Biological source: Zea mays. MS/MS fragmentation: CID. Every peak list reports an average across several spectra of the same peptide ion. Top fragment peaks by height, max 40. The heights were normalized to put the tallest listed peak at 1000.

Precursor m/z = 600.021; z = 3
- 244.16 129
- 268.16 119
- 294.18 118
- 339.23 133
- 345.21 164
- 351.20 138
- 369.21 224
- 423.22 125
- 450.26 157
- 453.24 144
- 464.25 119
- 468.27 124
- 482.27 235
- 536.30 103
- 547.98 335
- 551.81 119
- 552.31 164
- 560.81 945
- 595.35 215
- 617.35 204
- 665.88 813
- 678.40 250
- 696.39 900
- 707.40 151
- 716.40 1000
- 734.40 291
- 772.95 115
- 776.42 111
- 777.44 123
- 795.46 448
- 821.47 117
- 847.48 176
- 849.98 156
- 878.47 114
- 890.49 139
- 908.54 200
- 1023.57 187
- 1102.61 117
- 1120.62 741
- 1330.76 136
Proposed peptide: VGPITPLPDLVTIHTPK, 99%
Mods: none
Chemical formula: C84H140N20O23
Explained intensity: 83%
Bond coverage: 15 of 16
Identified fragments: 244.16 (y2+), 268.16 (internal GPI), 345.21 (y3+), 369.21 (internal GPIT), 423.22 (internal PLPD), 450.26 (b5-H2O+), 453.24 (internal TIHT), 464.25 (y4-H2O+), 468.27 (b5+), 482.27 (y4+), 536.30 (internal PLPDL), 547.98 (y15+++), 551.81 (y10-H2O++), 560.81 (y10++), 595.35 (y5+), 617.35 (y11++), 665.88 (y12++), 696.39 (y6+), 707.40 (y13-H2O++), 716.40 (y13++), 772.95 (y14++), 795.46 (y7+), 821.47 (y15++), 849.98 (y16++), 890.49 (b9+), 908.54 (y8+), 1023.57 (y9+), 1120.62 (y10+), 1330.76 (y12+)